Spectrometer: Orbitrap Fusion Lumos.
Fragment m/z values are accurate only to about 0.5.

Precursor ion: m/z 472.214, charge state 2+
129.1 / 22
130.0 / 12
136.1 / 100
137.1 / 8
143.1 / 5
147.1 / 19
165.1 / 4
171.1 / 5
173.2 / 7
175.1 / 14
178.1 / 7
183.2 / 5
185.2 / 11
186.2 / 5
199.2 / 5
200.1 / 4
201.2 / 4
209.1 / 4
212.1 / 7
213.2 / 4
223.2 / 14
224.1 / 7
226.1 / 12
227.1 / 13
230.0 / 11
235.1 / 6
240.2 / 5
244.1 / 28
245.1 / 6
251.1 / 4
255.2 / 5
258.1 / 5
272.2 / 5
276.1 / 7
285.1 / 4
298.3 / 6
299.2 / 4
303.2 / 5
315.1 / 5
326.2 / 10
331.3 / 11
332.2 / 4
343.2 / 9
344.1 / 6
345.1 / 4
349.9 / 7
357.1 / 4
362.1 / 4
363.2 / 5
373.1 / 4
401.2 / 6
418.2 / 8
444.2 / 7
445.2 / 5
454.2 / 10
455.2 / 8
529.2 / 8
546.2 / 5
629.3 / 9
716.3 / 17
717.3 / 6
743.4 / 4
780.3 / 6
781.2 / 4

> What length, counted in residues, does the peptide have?
8 residues long.

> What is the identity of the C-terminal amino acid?
Lysine, symbol K.

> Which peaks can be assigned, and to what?
147.1: y1
244.1: y2
331.3: y3
418.2: y4
546.2: y5
251.1: b2
129.1: y1-H2O
226.1: y2-H2O
227.1: y2-NH3
401.2: y4-NH3
529.2: y5-NH3
223.2: a2

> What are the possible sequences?
YSM[+15.9949]QSSPK
Chance of being right: 99%